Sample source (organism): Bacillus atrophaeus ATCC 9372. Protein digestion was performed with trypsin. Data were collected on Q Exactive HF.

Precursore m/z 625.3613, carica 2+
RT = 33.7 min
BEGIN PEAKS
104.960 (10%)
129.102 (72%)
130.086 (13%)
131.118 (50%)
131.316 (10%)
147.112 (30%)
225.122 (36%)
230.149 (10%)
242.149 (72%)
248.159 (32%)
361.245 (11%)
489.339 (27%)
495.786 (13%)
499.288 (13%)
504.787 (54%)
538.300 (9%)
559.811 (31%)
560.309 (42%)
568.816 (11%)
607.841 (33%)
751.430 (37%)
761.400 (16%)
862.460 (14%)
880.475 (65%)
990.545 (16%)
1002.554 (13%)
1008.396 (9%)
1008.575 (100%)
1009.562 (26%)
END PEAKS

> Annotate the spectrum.
m/z 129.102: y1-18
m/z 130.086: y1-17
m/z 147.112: y1
m/z 225.122: b2-17
m/z 230.149: y2-18
m/z 242.149: b2
m/z 248.159: y2
m/z 361.245: y3
m/z 489.339: y4
m/z 495.786: y8-18^2
m/z 499.288: b4
m/z 504.787: y8^2
m/z 559.811: y9-18^2
m/z 560.309: y9-17^2
m/z 568.816: y9^2
m/z 751.430: y6
m/z 862.460: y7-18
m/z 880.475: y7
m/z 990.545: y8-18
m/z 1002.554: b8
m/z 1008.575: y8

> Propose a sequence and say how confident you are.
  LQKEFDKLTK	0.99

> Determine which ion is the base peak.
Ion: y8. m/z: 1008.575. Corresponds to the last 8 residues (KEFDKLTK), charge 1+.